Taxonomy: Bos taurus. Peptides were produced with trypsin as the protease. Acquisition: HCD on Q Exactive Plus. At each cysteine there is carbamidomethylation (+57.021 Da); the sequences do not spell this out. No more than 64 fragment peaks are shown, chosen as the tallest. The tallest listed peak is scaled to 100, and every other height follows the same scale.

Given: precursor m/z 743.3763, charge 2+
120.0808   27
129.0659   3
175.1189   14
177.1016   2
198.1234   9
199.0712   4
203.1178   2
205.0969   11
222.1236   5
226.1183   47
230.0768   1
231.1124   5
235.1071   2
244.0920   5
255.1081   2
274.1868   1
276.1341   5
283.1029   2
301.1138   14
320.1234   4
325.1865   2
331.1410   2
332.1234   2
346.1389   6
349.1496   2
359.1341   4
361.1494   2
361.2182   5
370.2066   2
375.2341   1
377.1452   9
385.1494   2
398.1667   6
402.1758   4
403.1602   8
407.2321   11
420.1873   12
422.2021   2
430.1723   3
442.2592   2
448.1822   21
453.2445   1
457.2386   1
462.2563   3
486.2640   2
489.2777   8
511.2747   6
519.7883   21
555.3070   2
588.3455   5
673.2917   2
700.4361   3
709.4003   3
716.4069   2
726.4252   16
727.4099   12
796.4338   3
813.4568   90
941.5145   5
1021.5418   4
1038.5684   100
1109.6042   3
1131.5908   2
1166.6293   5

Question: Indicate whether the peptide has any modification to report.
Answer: No.

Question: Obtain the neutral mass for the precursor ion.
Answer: The m/z less the proton mass (1.00728), all multiplied by 2, is 1484.738 Da.

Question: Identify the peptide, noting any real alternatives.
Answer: GDFGAPQPQVQSVR
Conf.: 0.98

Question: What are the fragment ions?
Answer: 175.1189: y1; 274.1868: y2; 361.2182: y3; 489.2777: y4; 588.3455: y5; 716.4069: y6; 813.4568: y7; 407.2321: y7++; 941.5145: y8; 1038.5684: y9; 519.7883: y9++; 1109.6042: y10; 555.3070: y10++; 1166.6293: y11; 320.1234: b3; 377.1452: b4; 448.1822: b5; 673.2917: b7; 796.4338: y7-NH3; 462.2563: y8-H2O++; 1021.5418: y9-NH3; 511.2747: y9-NH3++; 359.1341: b4-H2O; 430.1723: b5-H2O; 349.1496: a4; 420.1873: a5; 129.0659: internal GA; 177.1016: internal FG-CO; 198.1234: internal PQ-CO; 205.0969: internal FG; 226.1183: internal PQ; 276.1341: internal FGA; 325.1865: internal PQV; 453.2445: internal QPQV; 120.0808: immonium F

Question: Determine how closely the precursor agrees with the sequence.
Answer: Taking 743.3759 as the calculated m/z, the error equals +0.6 ppm.

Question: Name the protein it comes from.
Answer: Beta-crystallin B2 (CRYBB2, P02522), residues 175 to 188.